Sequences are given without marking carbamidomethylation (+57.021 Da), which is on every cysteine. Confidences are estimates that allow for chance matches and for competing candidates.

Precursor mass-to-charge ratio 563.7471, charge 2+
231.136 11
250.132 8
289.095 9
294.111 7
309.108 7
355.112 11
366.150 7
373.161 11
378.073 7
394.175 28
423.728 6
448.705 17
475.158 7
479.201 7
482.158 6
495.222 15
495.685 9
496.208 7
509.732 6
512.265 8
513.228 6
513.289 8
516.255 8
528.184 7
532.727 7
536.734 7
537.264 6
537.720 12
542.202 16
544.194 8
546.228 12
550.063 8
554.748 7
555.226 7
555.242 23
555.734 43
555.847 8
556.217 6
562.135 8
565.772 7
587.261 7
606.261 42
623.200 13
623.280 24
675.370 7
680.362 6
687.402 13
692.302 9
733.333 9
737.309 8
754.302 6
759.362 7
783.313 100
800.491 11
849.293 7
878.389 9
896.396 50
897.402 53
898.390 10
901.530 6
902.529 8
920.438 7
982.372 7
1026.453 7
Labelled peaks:
394.18  y3
448.71  y7^2+
495.22  y4
513.23  y8^2+
554.75  precursor-18^2+
555.23  precursor-17^2+
606.26  y5-17
623.28  y5
733.33  b6
783.31  y6
878.39  y7-18
896.40  y7
897.40  y7 13C
First choice: TEICQTCSK (almost certain, 99%)
PTMs: only the fixed ones
Formula: C43H75N13O18S2
Monoisotopic mass: 1125.4794 Da
Precursor mass error: +0.2 ppm
Bonds covered: 6 of 8
Order taken from the database: C7-K9

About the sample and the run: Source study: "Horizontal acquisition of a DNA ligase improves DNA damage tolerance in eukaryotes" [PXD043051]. This one is from Adineta vaga. Conditions of this sample: material: whole animal soluble protein extract. Digestion enzyme: trypsin. The measurements were made on timsTOF Pro.